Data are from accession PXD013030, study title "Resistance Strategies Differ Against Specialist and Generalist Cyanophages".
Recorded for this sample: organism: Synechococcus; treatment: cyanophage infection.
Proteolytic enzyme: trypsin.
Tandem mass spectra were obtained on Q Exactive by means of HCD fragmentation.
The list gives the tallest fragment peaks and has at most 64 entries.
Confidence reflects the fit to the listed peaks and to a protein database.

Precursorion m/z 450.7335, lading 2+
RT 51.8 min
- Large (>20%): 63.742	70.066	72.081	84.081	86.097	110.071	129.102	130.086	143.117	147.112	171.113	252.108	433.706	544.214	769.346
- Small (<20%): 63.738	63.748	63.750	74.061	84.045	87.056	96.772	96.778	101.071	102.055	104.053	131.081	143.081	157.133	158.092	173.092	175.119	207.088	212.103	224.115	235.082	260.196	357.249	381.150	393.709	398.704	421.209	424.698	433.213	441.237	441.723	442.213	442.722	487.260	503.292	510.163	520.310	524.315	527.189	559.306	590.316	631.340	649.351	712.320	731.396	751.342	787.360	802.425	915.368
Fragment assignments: imm P at 70.066; imm E-H2O at 84.045; imm K-NH3 at 84.081; imm L/I at 86.097; a1 at 87.056; imm E at 102.055; imm H at 110.071; y1-H2O at 129.102; y1-NH3 at 130.086; y1 at 147.112; a2 at 224.115; b2-NH3 at 235.082; b2 at 252.108; y2 at 260.196; y3 at 357.249; b3 at 381.150; y6++ at 393.709; precursor-H2O++ at 441.723; precursor-NH3++ at 442.213; y4 at 520.310; b4-NH3 at 527.189; b4 at 544.214; y5-H2O at 631.340; y5 at 649.351
First choice: NHEYPLK [confident]
Molecular formula: C41H61N11O12
Calculated mass: 899.4501 Da
Mass error: +2.6 ppm
Explained intensity: 61%
Backbone bonds with an ion: 6 of 6
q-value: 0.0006
Measured neutral mass: 899.452 Da